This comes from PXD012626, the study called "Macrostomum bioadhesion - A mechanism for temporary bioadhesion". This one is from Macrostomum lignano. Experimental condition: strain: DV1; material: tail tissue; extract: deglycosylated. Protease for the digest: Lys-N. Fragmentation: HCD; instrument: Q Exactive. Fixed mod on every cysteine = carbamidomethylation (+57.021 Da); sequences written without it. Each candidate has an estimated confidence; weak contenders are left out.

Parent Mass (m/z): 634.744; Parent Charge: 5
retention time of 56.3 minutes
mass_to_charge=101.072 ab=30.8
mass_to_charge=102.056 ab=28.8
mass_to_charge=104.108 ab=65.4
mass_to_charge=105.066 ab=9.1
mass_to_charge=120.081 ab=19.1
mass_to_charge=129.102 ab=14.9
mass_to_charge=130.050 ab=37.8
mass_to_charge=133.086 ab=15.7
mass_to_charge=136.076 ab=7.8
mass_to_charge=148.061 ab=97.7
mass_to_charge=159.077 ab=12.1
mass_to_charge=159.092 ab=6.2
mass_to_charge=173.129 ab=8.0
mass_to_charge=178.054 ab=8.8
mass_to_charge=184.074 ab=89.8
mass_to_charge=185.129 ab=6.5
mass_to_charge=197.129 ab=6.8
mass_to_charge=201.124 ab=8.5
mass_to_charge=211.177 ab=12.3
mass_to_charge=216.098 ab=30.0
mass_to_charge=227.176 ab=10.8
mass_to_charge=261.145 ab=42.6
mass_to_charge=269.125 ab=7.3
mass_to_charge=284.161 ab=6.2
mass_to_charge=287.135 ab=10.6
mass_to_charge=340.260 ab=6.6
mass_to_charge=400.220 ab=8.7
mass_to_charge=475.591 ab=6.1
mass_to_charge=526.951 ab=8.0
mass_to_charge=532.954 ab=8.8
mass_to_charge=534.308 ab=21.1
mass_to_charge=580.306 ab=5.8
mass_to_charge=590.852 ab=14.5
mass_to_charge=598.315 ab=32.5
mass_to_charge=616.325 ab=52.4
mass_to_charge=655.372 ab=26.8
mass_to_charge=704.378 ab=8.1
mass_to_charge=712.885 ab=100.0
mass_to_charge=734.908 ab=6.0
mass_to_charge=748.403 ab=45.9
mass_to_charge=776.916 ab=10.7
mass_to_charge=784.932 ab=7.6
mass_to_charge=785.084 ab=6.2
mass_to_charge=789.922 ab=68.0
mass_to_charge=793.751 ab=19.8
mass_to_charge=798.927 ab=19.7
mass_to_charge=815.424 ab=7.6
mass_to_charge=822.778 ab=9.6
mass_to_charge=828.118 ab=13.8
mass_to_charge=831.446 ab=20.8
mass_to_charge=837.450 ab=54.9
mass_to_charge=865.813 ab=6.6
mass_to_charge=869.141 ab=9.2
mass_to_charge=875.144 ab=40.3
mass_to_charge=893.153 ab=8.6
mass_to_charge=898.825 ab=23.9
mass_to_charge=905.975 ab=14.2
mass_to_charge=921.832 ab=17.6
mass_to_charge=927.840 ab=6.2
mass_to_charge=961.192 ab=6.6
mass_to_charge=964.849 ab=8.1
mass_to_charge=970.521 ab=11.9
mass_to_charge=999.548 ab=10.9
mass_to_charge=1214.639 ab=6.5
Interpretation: KARNRLQAELEDATVDLERSTLLASQLE - 90%
Mods: none; Elemental formula: C133H229N41O48; Calculated mass: 3168.6739 Da; Share of listed intensity explained: 60%; Backbone bonds with an ion: 13 of 27; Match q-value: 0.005
Peak identities:
imm(Q) 101.072
imm(E) 102.056
y1-H2O 130.050
y1 148.061
AS internal 159.077
TV-CO internal 173.129
LA internal 185.129
TV internal 201.124
SQ internal 216.098
LL internal 227.176
y2 261.145
ASQ-H2O internal 269.125
ASQ internal 287.135
LASQ internal 400.220
b12(3+) 475.591
b14(3+) 532.954
b9(2+) 534.308
b10(2+) 590.852
b11(2+) 655.372
b12-NH3(2+) 704.378
b12(2+) 712.885
b13(2+) 748.403
b14-H2O(2+) 789.922
b14(2+) 798.927
b22(3+) 837.450
b23(3+) 875.144
b24(3+) 898.825
b16(2+) 905.975
b25(3+) 927.840
b26(3+) 970.521